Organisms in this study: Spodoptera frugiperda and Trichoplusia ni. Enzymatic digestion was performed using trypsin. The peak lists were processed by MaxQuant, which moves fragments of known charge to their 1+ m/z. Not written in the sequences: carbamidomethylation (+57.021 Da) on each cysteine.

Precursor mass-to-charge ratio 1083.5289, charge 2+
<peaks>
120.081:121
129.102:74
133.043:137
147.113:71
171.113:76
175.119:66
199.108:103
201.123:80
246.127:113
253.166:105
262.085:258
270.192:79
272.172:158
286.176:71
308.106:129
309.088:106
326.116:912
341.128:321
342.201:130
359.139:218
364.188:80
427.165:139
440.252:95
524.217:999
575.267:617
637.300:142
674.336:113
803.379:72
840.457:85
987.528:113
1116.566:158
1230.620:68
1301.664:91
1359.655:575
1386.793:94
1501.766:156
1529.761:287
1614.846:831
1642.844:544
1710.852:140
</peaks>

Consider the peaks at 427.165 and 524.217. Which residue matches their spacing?
The gap equals 97.052 and corresponds to proline (P), which has a residue mass of 97.053.

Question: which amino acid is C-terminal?
F, phenylalanine.

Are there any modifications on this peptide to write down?
No reportable modification.

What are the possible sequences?
LRPESVSAFEQDVALPTCF (confidence 99%)

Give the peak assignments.
120.081 -> immonium F, 133.043 -> immonium C(cam), 171.113 -> int VA, 199.108 -> int PT, 253.166 -> b2-NH3, 262.085 -> int TC, 270.192 -> b2, 308.106 -> y2-H2O, 326.116 -> y2, 341.128 -> int PTC-H2O, 359.139 -> int PTC, 427.165 -> y3, 524.217 -> y4, 637.300 -> y5, 840.457 -> b8, 987.528 -> b9, 1116.566 -> b10, 1359.655 -> b12, 1501.766 -> a14, 1529.761 -> b14, 1614.846 -> a15, 1642.844 -> b15

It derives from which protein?
SFRICE_001332 (SFRICE_001332, A0A2H1VG09, Spodoptera frugiperda), residues 343 to 361; the same sequence is also encoded elsewhere (other genes: 2).

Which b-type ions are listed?
b2, b8, b9, b10, b12, b14 and b15.